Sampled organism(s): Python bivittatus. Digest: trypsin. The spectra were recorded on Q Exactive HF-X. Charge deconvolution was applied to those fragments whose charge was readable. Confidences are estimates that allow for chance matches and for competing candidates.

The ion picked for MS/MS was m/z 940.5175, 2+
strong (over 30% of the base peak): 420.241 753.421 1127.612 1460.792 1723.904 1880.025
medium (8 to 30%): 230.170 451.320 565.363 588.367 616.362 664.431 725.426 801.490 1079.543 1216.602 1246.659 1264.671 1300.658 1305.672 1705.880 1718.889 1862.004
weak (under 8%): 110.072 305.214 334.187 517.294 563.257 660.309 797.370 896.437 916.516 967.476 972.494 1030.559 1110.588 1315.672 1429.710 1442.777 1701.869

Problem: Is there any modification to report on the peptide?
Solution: Yes, it carries a TMTpro tag on the N-terminus and a TMTpro tag on K11.

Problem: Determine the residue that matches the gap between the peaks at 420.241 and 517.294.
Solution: The gap comes to 97.053. The residue that fits is proline (P), residue mass 97.053.

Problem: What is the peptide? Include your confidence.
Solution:
1. (tmtpro)-DPVHPNDHVNK(tmtpro) - near certain

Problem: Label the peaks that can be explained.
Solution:
1880.025,p
1127.612,y7
420.241,b1
1460.792,y10
753.421,b4
801.490,y4
616.362,b3
565.363,y2
1264.671,y8
1079.543,b7
725.426,a4
588.367,a3
664.431,y3
1246.659,y8-H2O
451.320,y1
1216.602,b8
1429.710,b10
334.187,internal PVH
110.072,H immonium
1110.588,y7-NH3
305.214,tag ion
1030.559,y6
1315.672,b9
916.516,y5
660.309,internal PVHPND
1442.777,y10-H2O
517.294,b2
563.257,internal PNDHV

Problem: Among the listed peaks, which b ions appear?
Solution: b1, b2, b3, b4, b7, b8, b9 and b10.

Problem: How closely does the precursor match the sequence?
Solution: Error +0.4 ppm vs. calculated m/z 940.5171.